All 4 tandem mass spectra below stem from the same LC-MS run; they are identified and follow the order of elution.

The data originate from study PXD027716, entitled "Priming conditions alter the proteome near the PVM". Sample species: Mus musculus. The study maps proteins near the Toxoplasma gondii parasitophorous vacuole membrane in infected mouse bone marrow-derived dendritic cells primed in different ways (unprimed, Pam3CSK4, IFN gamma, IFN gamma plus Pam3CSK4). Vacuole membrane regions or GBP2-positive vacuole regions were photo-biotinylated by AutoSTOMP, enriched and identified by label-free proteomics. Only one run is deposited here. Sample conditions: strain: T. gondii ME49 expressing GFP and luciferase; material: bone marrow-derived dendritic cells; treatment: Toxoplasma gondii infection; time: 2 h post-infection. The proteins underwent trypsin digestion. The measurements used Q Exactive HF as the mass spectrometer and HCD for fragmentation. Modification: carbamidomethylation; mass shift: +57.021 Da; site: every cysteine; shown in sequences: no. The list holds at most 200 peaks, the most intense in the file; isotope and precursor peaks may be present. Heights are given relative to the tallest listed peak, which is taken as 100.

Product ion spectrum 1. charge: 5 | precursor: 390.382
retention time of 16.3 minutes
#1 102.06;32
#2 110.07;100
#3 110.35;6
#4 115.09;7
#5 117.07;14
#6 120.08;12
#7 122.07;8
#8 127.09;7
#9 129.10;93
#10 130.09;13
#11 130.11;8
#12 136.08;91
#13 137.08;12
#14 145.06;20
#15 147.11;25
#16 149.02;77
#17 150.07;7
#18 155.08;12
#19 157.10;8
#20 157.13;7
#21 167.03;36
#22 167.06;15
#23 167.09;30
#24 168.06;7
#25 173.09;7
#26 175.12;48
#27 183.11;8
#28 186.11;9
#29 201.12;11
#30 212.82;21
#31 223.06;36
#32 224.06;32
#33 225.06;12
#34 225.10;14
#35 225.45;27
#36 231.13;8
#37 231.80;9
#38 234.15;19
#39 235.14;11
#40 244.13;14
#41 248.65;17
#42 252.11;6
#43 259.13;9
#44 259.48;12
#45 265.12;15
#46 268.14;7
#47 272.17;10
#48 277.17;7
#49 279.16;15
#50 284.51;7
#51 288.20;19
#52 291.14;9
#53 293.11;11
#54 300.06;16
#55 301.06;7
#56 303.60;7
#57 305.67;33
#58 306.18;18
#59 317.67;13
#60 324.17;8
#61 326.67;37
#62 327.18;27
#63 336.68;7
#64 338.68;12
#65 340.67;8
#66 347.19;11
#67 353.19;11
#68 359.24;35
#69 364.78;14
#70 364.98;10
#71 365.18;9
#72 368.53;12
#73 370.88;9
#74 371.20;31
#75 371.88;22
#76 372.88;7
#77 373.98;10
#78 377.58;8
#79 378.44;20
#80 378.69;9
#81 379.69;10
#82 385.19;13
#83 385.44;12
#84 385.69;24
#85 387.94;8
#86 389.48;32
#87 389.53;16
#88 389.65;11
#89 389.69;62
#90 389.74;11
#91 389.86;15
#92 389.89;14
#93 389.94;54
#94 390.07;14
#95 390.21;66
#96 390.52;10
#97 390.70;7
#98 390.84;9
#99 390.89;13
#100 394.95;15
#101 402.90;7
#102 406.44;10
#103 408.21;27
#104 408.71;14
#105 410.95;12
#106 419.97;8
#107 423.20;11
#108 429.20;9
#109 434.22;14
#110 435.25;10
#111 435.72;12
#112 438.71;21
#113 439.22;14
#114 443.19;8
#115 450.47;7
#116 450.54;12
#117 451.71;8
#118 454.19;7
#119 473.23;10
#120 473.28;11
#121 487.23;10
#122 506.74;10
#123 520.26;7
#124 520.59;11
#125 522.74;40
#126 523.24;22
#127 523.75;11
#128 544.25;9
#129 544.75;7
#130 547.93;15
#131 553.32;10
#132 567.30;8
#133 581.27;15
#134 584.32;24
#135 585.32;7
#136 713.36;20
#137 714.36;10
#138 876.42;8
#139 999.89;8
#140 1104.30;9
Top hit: SGVYKHEAGDM(+15.99)M(+15.99)GGHAIR
Match confidence: 99%
Peak identities: 102.06 = imm(E) | 110.07 = imm(H) | 117.07 = a_2 | 136.08 = imm(Y) | 137.08 = imm(Y) M+1 | 145.06 = b_2 | 175.12 = y_1 | 244.13 = b_3 | 248.65 = y_4^2 | 252.11 = int. GGH | 277.17 = y_5^2 | 288.20 = y_2 | 305.67 = y_6^2 | 306.18 = y_6^2 M+1 | 336.68 = b_6^2 | 359.24 = y_3 | 377.58 = prec-CH4SO^5 | 522.74 = b_10^2 | 523.24 = b_10^2 M+1 | 523.75 = b_10^2 M+2 | 553.32 = y_5

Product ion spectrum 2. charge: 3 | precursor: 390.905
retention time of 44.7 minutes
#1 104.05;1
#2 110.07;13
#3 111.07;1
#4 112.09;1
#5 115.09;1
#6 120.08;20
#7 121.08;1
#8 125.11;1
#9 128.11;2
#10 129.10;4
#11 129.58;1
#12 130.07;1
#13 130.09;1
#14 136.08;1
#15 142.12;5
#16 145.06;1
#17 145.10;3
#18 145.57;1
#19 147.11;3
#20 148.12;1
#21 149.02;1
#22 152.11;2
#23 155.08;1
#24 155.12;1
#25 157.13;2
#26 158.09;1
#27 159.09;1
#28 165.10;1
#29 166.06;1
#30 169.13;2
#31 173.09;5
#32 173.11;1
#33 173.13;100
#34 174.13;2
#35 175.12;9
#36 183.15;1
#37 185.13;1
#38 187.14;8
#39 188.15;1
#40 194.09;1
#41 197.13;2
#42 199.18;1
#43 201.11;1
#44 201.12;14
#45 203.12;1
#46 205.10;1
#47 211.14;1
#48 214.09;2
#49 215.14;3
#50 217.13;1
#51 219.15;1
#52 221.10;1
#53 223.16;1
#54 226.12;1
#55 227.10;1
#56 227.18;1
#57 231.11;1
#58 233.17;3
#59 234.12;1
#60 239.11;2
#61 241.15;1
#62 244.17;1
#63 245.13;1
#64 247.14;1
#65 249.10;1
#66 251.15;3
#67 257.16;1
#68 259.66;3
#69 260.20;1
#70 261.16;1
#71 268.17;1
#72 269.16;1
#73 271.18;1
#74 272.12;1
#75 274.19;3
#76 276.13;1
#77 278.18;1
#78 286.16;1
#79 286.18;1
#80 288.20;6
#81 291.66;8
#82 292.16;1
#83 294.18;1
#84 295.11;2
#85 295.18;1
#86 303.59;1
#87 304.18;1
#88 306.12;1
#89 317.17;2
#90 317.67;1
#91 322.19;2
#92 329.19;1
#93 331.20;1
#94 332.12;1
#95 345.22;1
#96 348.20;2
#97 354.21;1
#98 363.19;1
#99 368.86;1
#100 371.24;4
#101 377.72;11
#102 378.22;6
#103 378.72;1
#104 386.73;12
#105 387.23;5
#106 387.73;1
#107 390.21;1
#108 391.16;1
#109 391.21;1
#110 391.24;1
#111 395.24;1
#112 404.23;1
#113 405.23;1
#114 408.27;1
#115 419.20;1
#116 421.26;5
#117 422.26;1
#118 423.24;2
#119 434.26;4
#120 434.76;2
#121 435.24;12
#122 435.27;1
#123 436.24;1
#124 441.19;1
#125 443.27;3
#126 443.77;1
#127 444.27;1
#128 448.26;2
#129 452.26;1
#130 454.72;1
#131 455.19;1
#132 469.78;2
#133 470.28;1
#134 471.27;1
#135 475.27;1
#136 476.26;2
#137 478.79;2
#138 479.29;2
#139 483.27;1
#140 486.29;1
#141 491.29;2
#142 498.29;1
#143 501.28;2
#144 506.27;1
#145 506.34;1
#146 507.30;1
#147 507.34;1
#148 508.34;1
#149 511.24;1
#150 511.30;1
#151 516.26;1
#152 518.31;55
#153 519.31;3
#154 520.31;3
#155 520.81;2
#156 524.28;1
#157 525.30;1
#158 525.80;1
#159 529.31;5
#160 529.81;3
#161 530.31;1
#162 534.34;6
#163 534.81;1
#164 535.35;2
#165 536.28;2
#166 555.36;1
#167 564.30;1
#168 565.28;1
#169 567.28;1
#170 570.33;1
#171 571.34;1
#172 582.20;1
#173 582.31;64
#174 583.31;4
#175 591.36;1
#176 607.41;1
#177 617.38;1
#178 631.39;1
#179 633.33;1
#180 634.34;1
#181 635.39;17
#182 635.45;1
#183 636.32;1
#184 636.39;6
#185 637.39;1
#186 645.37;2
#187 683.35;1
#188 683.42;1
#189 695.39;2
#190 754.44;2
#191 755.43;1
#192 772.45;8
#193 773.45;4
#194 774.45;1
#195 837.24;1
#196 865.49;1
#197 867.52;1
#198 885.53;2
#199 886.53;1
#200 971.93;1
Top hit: LTALHTLFVR
Match confidence: 99%
Peak identities: 110.07 = imm(H) | 111.07 = imm(H) M+1 | 112.09 = imm(R-NH3) | 120.08 = imm(F) | 121.08 = imm(F) M+1 | 145.10 = int. TA-CO | 155.08 = int. TA-H2O | 157.13 = int. AL-CO | 158.09 = y_1-NH3 | 173.09 = int. TA | 175.12 = y_1 | 185.13 = int. AL | 187.14 = a_2 | 188.15 = a_2 M+1 | 197.13 = b_2-H2O | 215.14 = b_2 | 219.15 = int. FV-CO | 221.10 = int. HT-H2O | 223.16 = int. LH-CO | 233.17 = int. LF-CO | 239.11 = int. HT | 247.14 = int. FV | 251.15 = int. LH | 257.16 = y_2-NH3 | 259.66 = b_5-H2O^2 | 261.16 = int. LF | 268.17 = b_3-H2O | 274.19 = y_2 | 286.18 = b_3 | 322.19 = int. ALH | 377.72 = y_6-H2O^2 | 378.22 = y_6-H2O^2 M+1 | 378.72 = y_6-H2O^2 M+2 | 386.73 = y_6^2 | 387.23 = y_6^2 M+1 | 387.73 = y_6^2 M+2 | 404.23 = y_3-NH3 | 421.26 = y_3 | 422.26 = y_3 M+1 | 423.24 = int. TALH | 434.26 = y_7-H2O^2 | 434.76 = y_7-H2O^2 M+1 | 443.27 = y_7^2 | 443.77 = y_7^2 M+1 | 444.27 = y_7^2 M+2 | 469.78 = y_8-H2O^2 | 470.28 = y_8-H2O^2 M+1 | 478.79 = y_8^2 | 479.29 = y_8^2 M+1 | 518.31 = b_5-H2O | 519.31 = b_5-H2O M+1 | 520.31 = y_9-H2O^2 | 520.81 = y_9-H2O^2 M+1 | 529.31 = y_9^2 | 529.81 = y_9^2 M+1 | 530.31 = y_9^2 M+2 | 534.34 = y_4 | 535.35 = y_4 M+1 | 617.38 = y_5-H2O | 635.39 = y_5 | 636.39 = y_5 M+1 | 637.39 = y_5 M+2 | 754.44 = y_6-H2O | 772.45 = y_6 | 773.45 = y_6 M+1 | 774.45 = y_6 M+2 | 867.52 = y_7-H2O | 885.53 = y_7 | 886.53 = y_7 M+1

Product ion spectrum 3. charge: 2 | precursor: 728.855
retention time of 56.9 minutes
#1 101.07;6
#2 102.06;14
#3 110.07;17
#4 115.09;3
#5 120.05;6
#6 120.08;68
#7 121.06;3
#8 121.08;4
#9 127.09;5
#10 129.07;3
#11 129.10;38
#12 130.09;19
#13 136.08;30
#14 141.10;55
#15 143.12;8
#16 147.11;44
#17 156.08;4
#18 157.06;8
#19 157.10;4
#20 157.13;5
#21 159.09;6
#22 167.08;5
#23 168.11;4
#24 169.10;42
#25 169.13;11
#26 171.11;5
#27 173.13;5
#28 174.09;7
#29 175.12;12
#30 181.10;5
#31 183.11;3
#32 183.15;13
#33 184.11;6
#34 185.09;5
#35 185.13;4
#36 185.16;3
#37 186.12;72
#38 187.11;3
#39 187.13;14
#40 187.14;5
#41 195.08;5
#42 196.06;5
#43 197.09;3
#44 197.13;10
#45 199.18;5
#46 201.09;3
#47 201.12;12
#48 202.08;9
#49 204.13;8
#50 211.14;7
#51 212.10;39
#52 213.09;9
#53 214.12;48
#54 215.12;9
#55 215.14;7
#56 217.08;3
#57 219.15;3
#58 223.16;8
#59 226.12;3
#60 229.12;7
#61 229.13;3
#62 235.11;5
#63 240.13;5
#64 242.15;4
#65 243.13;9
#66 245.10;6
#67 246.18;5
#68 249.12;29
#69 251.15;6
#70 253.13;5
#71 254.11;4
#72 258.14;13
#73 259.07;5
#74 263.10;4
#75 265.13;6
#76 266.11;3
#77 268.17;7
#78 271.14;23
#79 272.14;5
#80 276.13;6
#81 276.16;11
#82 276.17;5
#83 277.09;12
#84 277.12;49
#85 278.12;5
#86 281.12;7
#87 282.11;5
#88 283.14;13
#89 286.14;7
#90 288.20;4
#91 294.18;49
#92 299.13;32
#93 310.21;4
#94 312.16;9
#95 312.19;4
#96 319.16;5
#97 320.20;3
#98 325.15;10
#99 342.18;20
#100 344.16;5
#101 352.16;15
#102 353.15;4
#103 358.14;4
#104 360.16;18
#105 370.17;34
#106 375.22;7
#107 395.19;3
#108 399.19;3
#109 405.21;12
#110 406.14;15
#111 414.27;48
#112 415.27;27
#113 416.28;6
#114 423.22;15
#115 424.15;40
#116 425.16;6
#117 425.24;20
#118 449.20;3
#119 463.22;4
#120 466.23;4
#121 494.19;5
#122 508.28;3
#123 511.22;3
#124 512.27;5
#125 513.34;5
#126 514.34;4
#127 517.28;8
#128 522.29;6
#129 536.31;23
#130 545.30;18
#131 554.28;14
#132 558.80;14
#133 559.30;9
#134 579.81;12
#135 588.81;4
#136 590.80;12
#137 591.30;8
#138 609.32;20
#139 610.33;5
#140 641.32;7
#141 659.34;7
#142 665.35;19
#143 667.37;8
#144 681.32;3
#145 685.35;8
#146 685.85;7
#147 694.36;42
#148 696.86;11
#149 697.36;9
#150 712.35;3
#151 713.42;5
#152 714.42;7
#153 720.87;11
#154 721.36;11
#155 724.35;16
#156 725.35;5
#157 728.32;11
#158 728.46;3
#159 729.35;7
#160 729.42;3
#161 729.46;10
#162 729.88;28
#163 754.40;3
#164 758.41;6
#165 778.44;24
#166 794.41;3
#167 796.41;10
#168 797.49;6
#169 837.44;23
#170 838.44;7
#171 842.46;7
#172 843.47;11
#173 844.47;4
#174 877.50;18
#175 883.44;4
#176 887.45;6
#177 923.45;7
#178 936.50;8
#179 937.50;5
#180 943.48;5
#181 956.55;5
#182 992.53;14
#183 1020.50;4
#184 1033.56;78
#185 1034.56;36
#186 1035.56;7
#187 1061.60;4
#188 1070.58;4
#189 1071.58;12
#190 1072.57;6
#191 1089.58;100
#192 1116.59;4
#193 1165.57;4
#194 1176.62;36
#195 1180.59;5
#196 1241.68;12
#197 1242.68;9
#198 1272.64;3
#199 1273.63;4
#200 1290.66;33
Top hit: FEM(+15.99)PVLDSFVEK
Match confidence: 99%
Peak identities: 102.06 = imm(E) | 120.08 = imm(F) | 121.08 = imm(F) M+1 | 129.10 = y_1-H2O | 130.09 = y_1-NH3 | 147.11 = y_1 | 249.12 = a_2 | 258.14 = y_2-H2O | 276.16 = y_2 | 277.12 = b_2 | 278.12 = b_2 M+1 | 310.21 = int. PVL | 344.16 = int. M(+15.99)PV | 360.16 = b_3-CH4SO | 375.22 = y_3 | 406.14 = b_3-H2O | 424.15 = b_3 | 425.16 = b_3 M+1 | 425.24 = int. PVLD | 449.20 = int. DSFV | 463.22 = int. LDSF | 508.28 = y_9-H2O^2 | 512.27 = int. PVLDS | 517.28 = y_9^2 | 522.29 = y_4 | 558.80 = y_10-CH4SO^2 | 559.30 = y_10-CH4SO^2 M+1 | 590.80 = y_10^2 | 591.30 = y_10^2 M+1 | 609.32 = y_5 | 610.33 = y_5 M+1 | 659.34 = int. PVLDSF | 696.86 = prec-CH4SO^2 | 697.36 = prec-CH4SO^2 M+1 | 724.35 = y_6 | 725.35 = y_6 M+1 | 837.44 = y_7 | 838.44 = y_7 M+1 | 936.50 = y_8 | 937.50 = y_8 M+1 | 1033.56 = y_9 | 1034.56 = y_9 M+1 | 1035.56 = y_9 M+2 | 1116.59 = y_10-CH4SO | 1180.59 = y_10
Probably co-isolated: NVGLDIEAEVPAVK (2+), giving 214.12 = b_2 | 246.18 = y_2 | 271.14 = b_3 | 414.27 = y_4 | 513.34 = y_5 | 713.42 = y_7 | 842.46 = y_8 | 1070.58 = y_10

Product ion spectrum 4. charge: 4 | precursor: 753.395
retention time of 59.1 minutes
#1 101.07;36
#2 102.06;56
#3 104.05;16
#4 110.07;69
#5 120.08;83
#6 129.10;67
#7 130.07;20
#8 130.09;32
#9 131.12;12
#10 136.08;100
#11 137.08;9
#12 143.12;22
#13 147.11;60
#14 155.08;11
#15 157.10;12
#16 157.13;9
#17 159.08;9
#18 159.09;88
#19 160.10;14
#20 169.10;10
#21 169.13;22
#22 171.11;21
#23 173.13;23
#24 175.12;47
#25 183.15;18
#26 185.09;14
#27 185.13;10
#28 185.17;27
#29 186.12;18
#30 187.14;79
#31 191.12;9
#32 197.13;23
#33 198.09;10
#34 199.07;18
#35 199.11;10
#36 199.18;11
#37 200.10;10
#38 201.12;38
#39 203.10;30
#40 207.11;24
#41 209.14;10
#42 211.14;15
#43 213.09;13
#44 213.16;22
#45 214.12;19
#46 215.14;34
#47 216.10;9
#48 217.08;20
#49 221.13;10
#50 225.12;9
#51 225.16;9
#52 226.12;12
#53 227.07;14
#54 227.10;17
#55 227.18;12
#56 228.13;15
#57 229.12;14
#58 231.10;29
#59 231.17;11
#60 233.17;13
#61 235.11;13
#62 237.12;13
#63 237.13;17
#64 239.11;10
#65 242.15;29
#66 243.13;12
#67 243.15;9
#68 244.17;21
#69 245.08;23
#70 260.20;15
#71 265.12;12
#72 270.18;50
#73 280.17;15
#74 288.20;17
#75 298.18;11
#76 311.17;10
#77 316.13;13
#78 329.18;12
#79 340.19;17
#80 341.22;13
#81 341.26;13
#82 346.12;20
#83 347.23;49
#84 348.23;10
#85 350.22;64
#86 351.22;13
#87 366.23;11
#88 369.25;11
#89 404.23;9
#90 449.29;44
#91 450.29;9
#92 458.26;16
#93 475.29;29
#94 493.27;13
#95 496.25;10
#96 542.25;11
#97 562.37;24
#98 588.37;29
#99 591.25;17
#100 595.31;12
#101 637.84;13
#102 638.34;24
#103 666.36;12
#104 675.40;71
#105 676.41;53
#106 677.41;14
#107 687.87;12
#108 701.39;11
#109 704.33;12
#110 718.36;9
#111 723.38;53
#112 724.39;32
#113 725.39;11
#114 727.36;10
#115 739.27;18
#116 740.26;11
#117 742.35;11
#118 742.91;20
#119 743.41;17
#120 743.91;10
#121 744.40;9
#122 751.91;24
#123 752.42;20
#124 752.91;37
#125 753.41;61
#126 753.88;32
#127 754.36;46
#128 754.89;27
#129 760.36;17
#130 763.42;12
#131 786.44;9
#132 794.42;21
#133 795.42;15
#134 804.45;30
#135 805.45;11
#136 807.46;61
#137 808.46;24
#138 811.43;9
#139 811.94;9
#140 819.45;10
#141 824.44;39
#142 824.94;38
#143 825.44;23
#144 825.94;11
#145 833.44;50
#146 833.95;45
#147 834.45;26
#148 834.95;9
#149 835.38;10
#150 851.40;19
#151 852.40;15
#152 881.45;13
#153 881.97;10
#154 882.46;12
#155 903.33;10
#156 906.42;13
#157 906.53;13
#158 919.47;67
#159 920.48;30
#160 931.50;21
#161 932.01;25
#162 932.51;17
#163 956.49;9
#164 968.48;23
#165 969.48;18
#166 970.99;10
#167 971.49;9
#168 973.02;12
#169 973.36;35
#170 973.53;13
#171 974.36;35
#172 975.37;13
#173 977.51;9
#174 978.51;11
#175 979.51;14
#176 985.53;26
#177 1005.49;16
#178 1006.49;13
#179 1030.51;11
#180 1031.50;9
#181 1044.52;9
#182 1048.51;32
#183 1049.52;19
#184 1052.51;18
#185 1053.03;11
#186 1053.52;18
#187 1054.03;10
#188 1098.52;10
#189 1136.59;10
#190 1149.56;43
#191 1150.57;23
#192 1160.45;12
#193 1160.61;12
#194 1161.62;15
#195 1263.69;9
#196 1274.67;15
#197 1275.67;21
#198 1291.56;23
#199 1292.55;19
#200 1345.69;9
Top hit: LVHVLNMVTGTVHTYPVTEDESLQSLK
Match confidence: 99%
Peak identities: 101.07 = imm(Q) | 102.06 = imm(E) | 104.05 = imm(M) | 110.07 = imm(H) | 129.10 = y_1-H2O | 130.09 = y_1-NH3 | 136.08 = imm(Y) | 137.08 = imm(Y) M+1 | 147.11 = y_1 | 185.17 = a_2 | 213.16 = b_2 | 260.20 = y_2 | 280.17 = int. PVT-H2O | 298.18 = int. PVT | 311.17 = int. SLQ-H2O | 329.18 = int. SLQ | 346.12 = int. TED | 347.23 = y_3 | 348.23 = y_3 M+1 | 350.22 = b_3 | 351.22 = b_3 M+1 | 404.23 = b_7^2 | 449.29 = b_4 | 450.29 = b_4 M+1 | 458.26 = y_4-NH3 | 475.29 = y_4 | 542.25 = int. PVTED | 562.37 = b_5 | 588.37 = y_5 | 675.40 = y_6 | 676.41 = y_6 M+1 | 677.41 = y_6 M+2 | 701.39 = b_13^2 | 742.91 = b_14-H2O^2 | 743.41 = b_14-H2O^2 M+1 | 786.44 = y_7-H2O | 804.45 = y_7 | 805.45 = y_7 M+1 | 807.46 = b_7 | 808.46 = b_7 M+1 | 824.44 = b_15-H2O^2 | 824.94 = b_15-H2O^2 M+1 | 825.44 = b_15-H2O^2 M+2 | 825.94 = b_15-H2O^2 M+3 | 833.44 = b_15^2 | 833.95 = b_15^2 M+1 | 834.45 = b_15^2 M+2 | 834.95 = b_15^2 M+3 | 881.97 = b_16^2 | 919.47 = y_8 | 920.48 = y_8 M+1 | 931.50 = b_17^2 | 932.01 = b_17^2 M+1 | 932.51 = b_17^2 M+2 | 973.02 = b_18-H2O^2 | 973.53 = b_18-H2O^2 M+1 | 1030.51 = y_9-H2O | 1044.52 = y_19-NH3^2 | 1048.51 = y_9 | 1049.52 = y_9 M+1 | 1149.56 = y_10 | 1150.57 = y_10 M+1 | 1345.69 = y_12